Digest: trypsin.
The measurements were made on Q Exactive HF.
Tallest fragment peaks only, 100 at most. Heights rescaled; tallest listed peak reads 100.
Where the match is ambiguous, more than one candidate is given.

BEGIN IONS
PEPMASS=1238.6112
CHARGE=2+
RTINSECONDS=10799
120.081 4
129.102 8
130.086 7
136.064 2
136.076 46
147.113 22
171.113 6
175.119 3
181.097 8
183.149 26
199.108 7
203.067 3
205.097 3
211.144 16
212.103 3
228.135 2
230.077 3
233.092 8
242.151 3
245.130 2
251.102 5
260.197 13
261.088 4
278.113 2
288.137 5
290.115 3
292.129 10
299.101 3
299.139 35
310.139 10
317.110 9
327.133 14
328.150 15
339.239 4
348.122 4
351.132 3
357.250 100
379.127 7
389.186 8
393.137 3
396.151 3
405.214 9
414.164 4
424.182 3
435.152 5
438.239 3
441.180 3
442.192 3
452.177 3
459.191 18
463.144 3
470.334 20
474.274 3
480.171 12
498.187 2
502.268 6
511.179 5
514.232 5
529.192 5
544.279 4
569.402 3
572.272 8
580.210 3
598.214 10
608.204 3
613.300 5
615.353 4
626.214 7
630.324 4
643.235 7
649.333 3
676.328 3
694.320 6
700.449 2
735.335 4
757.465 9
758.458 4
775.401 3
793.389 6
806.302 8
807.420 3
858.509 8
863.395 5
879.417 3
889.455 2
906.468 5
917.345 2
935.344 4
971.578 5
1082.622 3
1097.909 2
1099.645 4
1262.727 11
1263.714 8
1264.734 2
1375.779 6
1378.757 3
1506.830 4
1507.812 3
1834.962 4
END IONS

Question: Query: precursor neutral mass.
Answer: A neutral mass of 2475.208 Da follows from (m/z − 1.00728) × 2.

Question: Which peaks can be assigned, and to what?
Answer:
* 129.102 = y1-H2O
* 130.086 = y1-NH3
* 136.076 = immonium Y
* 147.113 = y1
* 171.113 = int PT-CO
* 181.097 = int PT-H2O
* 183.149 = int IP-CO
* 199.108 = int PT
* 203.067 = int SD
* 211.144 = int IP
* 212.103 = int NP
* 230.077 = int DN
* 233.092 = int YS-H2O
* 242.151 = int QL
* 245.130 = int MI
* 251.102 = int YS
* 260.197 = y2
* 261.088 = int EM
* 288.137 = int GMV
* 290.115 = int TGM
* 292.129 = int YQ
* 299.139 = a2
* 310.139 = int PTE-H2O
* 317.110 = int SDN
* 327.133 = b2
* 328.150 = int PTE
* 339.239 = y3-H2O
* 357.250 = y3
* 389.186 = int TGMV
* 396.151 = b3-H2O
* 405.214 = int IYQ
* 414.164 = b3
* 442.192 = int NPTE
* 459.191 = int PTEM
* 470.334 = y4
* 480.171 = int YSDN
* 511.179 = b4-H2O
* 529.192 = b4
* 569.402 = y5
* 572.272 = int PTEMI
* 626.214 = b5-NH3
* 643.235 = b5
* 700.449 = y6
* 735.335 = int PTEMIY
* 757.465 = y7
* 858.509 = y8
* 971.578 = y9
* 1082.622 = y10-NH3
* 1099.645 = y10
* 1262.727 = y11
* 1375.779 = y12
* 1506.830 = y13

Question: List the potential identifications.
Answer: YYSDNPTEMIYQLTGMVIPLK
Confidence in the match: 99%

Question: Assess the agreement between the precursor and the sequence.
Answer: Error in ppm: +0.5 (calculated m/z 1238.6106).

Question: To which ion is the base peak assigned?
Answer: mz=357.250; ion=y3; description=the last 3 residues (PLK), charge 1+

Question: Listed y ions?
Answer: y1, y2, y3, y4, y5, y6, y7, y8, y9, y10, y11, y12 and y13.

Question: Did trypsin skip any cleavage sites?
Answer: There are none.